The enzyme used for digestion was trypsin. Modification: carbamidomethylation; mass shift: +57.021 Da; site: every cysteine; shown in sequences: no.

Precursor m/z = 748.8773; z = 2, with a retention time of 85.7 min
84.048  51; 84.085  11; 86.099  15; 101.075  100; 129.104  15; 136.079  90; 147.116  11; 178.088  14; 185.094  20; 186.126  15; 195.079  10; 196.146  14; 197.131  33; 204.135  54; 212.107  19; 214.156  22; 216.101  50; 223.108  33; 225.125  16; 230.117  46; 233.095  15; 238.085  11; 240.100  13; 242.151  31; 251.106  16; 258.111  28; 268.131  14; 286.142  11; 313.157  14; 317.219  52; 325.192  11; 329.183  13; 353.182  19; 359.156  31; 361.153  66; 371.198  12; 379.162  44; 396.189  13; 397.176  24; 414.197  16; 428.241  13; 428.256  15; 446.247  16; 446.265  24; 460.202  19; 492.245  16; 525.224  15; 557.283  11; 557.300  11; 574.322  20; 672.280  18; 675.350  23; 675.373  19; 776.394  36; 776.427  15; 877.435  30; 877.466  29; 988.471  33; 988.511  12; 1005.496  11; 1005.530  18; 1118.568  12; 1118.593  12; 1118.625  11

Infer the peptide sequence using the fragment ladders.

In neutral form, the 2+ precursor at m/z 748.8773 has a mass of 1495.740 Da.

Start at 19.018 (water plus a proton) and follow the y series from the C-terminus:
y2 204.135: +185.117 = a gap that may be G + K (this step gives no order)
y3 317.219: +113.084 = L/I
y4 446.265: +129.046 = E
y5 574.322: +128.057 = Q
y6 675.373: +101.051 = T
y7 776.427: +101.054 = T
y8 877.466: +101.039 = T
y9 1005.530: +128.064 = Q
Going from the last y ion to the whole peptide (MH+): 491.22 = unidentified residues

Stepping through the b ions from the N-terminus, beginning from a proton (1.007):
b2 251.106: +250.099 = a gap that may be S + Y (this step gives no order)
b3 379.162: +128.056 = Q
b4 492.245: +113.083 = L/I

Reading, N- to C-terminus: {250.099}QLQTTTQEL{185.117} (unresolved stretches are given as masses). L is written for L/I.

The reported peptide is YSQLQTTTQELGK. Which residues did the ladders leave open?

YS weighs 250.095, for the gap of 250.099.
GK weighs 185.116, for the gap of 185.117.
Calculated mass 1495.752 Da; observed 1495.740 Da.

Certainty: 99%
Annotation:
y1-H2O 129.10
y2-H2O 186.13
y2 204.14
a2 223.11
b2-H2O 233.10
b2 251.11
y3 317.22
y6-H2O 2+ 329.18
int(TQE) 359.16
b3-H2O 361.15
b3 379.16
y4-H2O 428.26
y4 446.27
int(TTQE) 460.20
b4 492.25
y5-NH3 557.30
y5 574.32
y6 675.37
y7 776.43
y8 877.47
y9-NH3 988.51
y9 1005.53
y10 1118.59